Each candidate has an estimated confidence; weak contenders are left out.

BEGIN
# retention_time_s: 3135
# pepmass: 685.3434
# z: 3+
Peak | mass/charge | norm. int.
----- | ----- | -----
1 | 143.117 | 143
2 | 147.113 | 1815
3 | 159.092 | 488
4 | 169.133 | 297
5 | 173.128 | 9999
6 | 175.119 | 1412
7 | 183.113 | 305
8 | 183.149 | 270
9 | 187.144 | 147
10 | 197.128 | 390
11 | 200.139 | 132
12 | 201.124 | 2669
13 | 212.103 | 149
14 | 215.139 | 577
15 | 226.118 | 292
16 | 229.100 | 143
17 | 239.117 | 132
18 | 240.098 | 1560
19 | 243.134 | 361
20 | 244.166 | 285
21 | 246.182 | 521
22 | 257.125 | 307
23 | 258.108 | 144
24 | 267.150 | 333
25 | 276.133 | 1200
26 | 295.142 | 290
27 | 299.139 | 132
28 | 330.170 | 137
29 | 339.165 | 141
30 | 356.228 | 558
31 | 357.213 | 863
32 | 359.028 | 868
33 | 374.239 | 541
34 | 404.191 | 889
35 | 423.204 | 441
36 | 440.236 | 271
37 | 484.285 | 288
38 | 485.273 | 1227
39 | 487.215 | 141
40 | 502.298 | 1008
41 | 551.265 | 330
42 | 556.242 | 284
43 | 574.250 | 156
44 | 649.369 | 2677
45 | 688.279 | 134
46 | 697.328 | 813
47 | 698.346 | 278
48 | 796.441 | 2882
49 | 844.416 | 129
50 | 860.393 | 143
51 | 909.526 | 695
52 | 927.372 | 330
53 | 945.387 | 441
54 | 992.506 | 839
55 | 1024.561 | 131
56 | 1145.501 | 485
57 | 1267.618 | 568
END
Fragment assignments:
y1 147.113
a2 173.128
b2-H2O 183.113
b2 201.124
internal LE-CO 215.139
internal EQ-H2O 240.098
internal LE 243.134
y2 246.182
internal QQ 257.125
internal EQ 258.108
internal FF-CO 267.150
internal FQ 276.133
internal FF 295.142
b3 330.170
y3-H2O 356.228
y3-NH3 357.213
y3 374.239
internal FQQ 404.191
internal FFQ 423.204
y4-H2O 484.285
y4-NH3 485.273
internal KDQD 487.215
y4 502.298
internal FFQQ 551.265
y5 649.369
y6 796.441
y7 909.526
y8 1024.561
b10 1145.501
y10 1267.618
Best match: SLEQNSKDQDLFFQQVK, secure
Modifications: none
Formula: C90H140N24O31
Monoisotopic mass: 2053.0116 Da
Precursor mass error: -1.6 ppm
Explained intensity: 79%
Backbone bonds with an ion: 11 of 16
Order not shown by the fragments: S1-L2, Q4-K7, D8-Q9

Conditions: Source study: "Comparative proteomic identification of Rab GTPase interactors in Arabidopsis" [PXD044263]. The sample was taken from Arabidopsis thaliana. Experimental condition: strain: Col-0; material: roots; treatment: naphthyl acetic acid; dose: 5 µM; time: 3 days after treatment (17 days growth); medium: 0.3x Murashige and Skoog, 1% sucrose, liquid; extract: anti-GFP co-immunoprecipitation of crosslinked microsomes. The digesting enzyme was trypsin. The mass spectrometer used for acquisition was Q Exactive.